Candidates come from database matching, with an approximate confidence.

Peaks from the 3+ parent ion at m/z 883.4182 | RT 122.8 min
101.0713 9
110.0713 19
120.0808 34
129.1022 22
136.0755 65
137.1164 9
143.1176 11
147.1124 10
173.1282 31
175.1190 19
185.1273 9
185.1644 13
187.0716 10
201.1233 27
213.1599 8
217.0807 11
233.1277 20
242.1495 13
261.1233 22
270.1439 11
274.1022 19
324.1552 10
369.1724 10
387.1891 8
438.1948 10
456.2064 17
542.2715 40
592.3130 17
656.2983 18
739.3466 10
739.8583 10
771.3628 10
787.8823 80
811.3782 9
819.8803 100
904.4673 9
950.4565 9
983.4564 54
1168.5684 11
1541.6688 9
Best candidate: SLSEGLYPYPPEM[+15.9949]GKPATGDFGYR (0.90)
Elemental formula: C120H174N28O38S; Precursor error: +2.4 ppm; Explained intensity: 72%; Source protein: Tensin-2 (TNS2, Q63HR2); Residues: 646-669; Protein's organism: Homo sapiens; Neutral mass: 2647.233 Da
Peak annotations:
120.0808 → F immonium
136.0755 → Y immonium
173.1282 → a2
175.1190 → y1
187.0716 → internal EG
201.1233 → b2
217.0807 → internal SE
233.1277 → internal YP-CO
261.1233 → internal YP
270.1439 → b3-H2O
274.1022 → internal SEG
324.1552 → internal PPE
387.1891 → internal LSEG
456.2064 → b5-H2O
542.2715 → y4
771.3628 → y14^2
787.8823 → y15-CH4SO^2
819.8803 → y15^2
983.4564 → y9
1168.5684 → y11

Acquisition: The sample is from Homo sapiens. Recorded for this sample: material: breast tumour tissue (FFPE) spiked with super-SILAC mix. Proteolysis: trypsin. Fragmentation technique: HCD.